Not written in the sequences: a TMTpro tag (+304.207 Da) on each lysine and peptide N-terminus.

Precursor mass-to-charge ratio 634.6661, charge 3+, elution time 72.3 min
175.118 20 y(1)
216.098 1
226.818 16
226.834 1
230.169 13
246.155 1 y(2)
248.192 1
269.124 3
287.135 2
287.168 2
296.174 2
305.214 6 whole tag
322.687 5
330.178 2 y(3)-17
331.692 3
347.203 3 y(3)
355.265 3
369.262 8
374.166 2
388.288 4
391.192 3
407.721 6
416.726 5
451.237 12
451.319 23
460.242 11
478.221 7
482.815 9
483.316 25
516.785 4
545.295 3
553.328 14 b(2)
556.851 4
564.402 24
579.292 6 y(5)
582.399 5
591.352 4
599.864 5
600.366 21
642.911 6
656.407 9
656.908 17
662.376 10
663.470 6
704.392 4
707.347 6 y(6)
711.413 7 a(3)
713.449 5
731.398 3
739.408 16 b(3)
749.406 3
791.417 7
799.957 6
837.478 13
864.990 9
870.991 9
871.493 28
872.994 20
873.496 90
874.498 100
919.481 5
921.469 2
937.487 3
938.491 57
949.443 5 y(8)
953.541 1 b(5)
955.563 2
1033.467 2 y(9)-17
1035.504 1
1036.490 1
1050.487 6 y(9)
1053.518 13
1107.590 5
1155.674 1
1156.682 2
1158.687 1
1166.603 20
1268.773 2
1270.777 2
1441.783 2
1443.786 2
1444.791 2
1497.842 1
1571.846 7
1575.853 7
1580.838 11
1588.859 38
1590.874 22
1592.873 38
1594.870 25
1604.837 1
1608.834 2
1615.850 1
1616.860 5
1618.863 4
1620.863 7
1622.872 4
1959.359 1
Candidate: TFWITNQQTMTAR
Chance of being right: 90%
Formula: C78[13C]7H133N21[15N]2O24S
Intensity explained: 10%
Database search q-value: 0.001
Residues the ladder does not order: T1-F2, N6-Q7, T9-M10

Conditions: Digested with trypsin. The instrument was Orbitrap Fusion Lumos.